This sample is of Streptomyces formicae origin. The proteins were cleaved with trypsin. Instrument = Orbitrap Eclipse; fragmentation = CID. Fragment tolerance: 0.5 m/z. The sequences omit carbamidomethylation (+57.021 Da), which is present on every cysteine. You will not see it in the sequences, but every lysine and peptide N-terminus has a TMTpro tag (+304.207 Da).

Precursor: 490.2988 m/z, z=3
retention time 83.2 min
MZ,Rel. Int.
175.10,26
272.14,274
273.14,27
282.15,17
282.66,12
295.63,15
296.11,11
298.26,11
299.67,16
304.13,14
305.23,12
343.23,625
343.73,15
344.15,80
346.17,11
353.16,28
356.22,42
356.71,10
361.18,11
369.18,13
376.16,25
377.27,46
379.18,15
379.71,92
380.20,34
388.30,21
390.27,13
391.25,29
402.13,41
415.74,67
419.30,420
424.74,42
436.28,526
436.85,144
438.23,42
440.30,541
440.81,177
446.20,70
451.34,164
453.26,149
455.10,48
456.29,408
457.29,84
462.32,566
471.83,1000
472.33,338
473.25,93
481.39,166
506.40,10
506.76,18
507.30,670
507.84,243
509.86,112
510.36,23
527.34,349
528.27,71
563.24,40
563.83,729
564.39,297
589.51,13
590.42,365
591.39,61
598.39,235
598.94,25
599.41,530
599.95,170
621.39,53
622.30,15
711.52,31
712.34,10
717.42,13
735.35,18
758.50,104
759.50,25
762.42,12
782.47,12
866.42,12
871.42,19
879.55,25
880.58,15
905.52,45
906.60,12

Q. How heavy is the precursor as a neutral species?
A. First m/z − 1.00728, then × 3: 1467.875 Da.

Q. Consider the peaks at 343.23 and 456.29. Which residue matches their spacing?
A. The peaks are 113.06 apart, matching leucine or isoleucine (L/I) with residue mass 113.08.

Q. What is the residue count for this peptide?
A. Residue count: 12.

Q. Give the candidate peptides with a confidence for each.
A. DAVPALAALAPR
How sure: firm, 99%

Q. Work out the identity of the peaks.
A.
m/z 175.10: y1
m/z 272.14: y2
m/z 343.23: y3
m/z 456.29: y4
m/z 527.34: y5
m/z 598.39: y6
m/z 711.52: y7
m/z 356.22: y7^2
m/z 879.55: y9
m/z 440.30: y9^2
m/z 758.50: b5
m/z 379.71: b5^2
m/z 436.28: b6^2
m/z 471.83: b7^2
m/z 507.30: b8^2
m/z 563.83: b9^2
m/z 599.41: b10^2
m/z 438.23: y4-18
m/z 510.36: y5-17
m/z 590.42: b3 or b10-18^2
m/z 457.29: y4 isotope
m/z 528.27: y5 isotope
m/z 712.34: y7 isotope
m/z 759.50: b5 isotope
m/z 880.58: y9 isotope

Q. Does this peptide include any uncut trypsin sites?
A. None present.